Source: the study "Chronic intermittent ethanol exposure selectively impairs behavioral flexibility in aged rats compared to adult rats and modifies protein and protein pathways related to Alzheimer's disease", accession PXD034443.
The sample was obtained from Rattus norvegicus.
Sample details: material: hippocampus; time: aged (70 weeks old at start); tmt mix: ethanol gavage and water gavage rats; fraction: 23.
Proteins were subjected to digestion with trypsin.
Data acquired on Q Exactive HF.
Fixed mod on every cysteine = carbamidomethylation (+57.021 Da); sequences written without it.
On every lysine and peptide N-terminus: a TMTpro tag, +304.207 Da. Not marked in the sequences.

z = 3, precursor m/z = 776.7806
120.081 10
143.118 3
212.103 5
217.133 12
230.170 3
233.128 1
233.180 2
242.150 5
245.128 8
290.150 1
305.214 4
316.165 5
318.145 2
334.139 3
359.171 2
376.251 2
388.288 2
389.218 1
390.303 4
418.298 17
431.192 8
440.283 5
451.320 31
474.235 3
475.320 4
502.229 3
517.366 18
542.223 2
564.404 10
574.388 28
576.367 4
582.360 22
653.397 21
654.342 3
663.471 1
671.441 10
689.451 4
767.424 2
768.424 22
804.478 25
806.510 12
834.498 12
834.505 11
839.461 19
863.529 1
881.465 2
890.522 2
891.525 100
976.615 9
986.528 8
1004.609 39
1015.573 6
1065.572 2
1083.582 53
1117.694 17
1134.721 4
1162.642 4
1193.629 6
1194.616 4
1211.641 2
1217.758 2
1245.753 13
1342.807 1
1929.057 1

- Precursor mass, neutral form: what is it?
  2327.320 Da, which is the difference m/z − 1.00728 multiplied by 3.

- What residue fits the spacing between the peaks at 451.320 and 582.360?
  A difference of 131.040 is observed; it matches methionine (M), residue mass 131.040.

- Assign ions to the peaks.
  451.320 -> y1 +K, 582.360 -> y2 +M, 653.397 -> y3 +A, 768.424 -> y4 +D, 839.461 -> y5 +A, 986.528 -> y6 +F, 1083.582 -> y7 +P, 1211.641 -> y8 +Q, 418.298 -> b1 +I, 517.366 -> b2 +V, 574.388 -> b3 +G, 671.441 -> b4 +P, 834.505 -> b5 +Y, 891.525 -> b6 +G, 1004.609 -> b7 +I, 1117.694 -> b8 +L, 1245.753 -> b9 +Q, 1342.807 -> b10 +P, 1065.572 -> y7-18, 1193.629 -> y8-18, 1194.616 -> y8-17, 390.303 -> a1, 806.510 -> a5, 863.529 -> a6, 976.615 -> a7, 1217.758 -> a9, 217.133 -> int PF-28, 242.150 -> int LQ, 245.128 -> int PF, 316.165 -> int PFA, 318.145 -> int GPY, 334.139 -> int FAD, 431.192 -> int PFAD, 502.229 -> int PFADA, 120.081 -> imm F, 305.214 -> tag ion

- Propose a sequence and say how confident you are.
  IVGPYGILQPFADAMK
How sure: 0.99

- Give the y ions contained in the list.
  y1, y2, y3, y4, y5, y6, y7 and y8.